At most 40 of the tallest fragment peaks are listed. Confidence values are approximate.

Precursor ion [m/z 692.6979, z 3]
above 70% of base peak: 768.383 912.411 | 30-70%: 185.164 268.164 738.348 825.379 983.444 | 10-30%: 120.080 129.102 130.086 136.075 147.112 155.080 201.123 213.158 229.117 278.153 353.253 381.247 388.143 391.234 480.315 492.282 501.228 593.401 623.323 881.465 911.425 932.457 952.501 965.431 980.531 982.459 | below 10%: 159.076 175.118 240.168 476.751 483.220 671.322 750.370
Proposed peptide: VLPGLIGGSADLASSN[+0.9840]MTLMK - very high
Formula: C89H154N22O30S2 | Calculated mass: 2075.0643 Da | Mass error: +3.7 ppm | Order taken from the database: V1-L2, P3-L5, G7-D11
Identified fragments: 147.112 (y1), 278.153 (y2), 391.234 (y3), 492.282 (y4), 623.323 (y5), 738.348 (y6), 825.379 (y7), 912.411 (y8), 983.444 (y9), 932.457 (y19++), 213.158 (b2), 480.315 (b5), 593.401 (b6), 980.531 (b11), 129.102 (y1-H2O), 130.086 (y1-NH3), 965.431 (y9-H2O), 483.220 (y9-H2O++), 185.164 (a2), 155.080 (internal PG), 159.076 (internal SA), 201.123 (internal DL-CO), 229.117 (internal DL), 268.164 (internal LPG), 381.247 (internal LPGL)

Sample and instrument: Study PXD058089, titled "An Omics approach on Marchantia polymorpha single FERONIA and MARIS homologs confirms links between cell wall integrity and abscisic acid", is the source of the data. The sample was taken from Marchantia polymorpha. The sample: run type: fraction series; material: thallus with rhizoids; pooled conditions: Tak-1, Tak-2, Mpfer-1, Mpmri-1; extract: strong cation exchange fractionation; fraction: SCX fraction 5. The enzyme used for digestion was trypsin. The instrument was Q Exactive Plus, and the fragmentation method was HCD.